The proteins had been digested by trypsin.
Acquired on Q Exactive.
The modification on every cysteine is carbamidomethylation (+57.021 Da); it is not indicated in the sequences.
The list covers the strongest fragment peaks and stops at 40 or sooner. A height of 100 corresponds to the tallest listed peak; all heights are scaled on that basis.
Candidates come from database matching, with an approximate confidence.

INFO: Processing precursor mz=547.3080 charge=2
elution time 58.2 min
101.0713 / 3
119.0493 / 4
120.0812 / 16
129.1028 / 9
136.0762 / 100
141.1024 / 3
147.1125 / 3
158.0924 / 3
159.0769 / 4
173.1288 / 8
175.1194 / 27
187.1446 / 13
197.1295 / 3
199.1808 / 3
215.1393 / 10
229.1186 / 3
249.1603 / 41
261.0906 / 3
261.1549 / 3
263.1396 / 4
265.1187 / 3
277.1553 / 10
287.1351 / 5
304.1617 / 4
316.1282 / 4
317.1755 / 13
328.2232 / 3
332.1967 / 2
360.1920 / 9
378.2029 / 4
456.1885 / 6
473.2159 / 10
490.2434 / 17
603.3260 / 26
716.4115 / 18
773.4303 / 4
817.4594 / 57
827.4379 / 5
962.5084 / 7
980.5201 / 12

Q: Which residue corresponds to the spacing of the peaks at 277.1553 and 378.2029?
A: A gap of 101.0476 fits threonine (T), residue mass 101.0477.

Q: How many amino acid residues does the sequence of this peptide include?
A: It has 8 residues.

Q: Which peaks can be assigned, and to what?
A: 175.12 y1, 304.16 y2, 490.24 y3, 603.33 y4, 716.41 y5, 817.46 y6, 980.52 y7, 277.16 b2, 378.20 b3, 158.09 y1-NH3, 287.14 y2-NH3, 473.22 y3-NH3, 962.51 y7-H2O, 360.19 b3-H2O, 249.16 a2, 187.14 internal-TL-CO, 197.13 internal-TL-H2O, 215.14 internal-TL, 265.12 internal-YT, 316.13 internal-WE, 328.22 internal-TLI, 136.08 imm(Y)

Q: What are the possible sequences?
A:
* LYTLIWER: firm, 99%

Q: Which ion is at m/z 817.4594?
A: The peak at m/z 817.4594 is the ion y6, which here means the last 6 residues (TLIWER), charge 1+.

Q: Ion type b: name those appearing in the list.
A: b2 and b3.

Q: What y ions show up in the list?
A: y1, y2, y3, y4, y5, y6 and y7.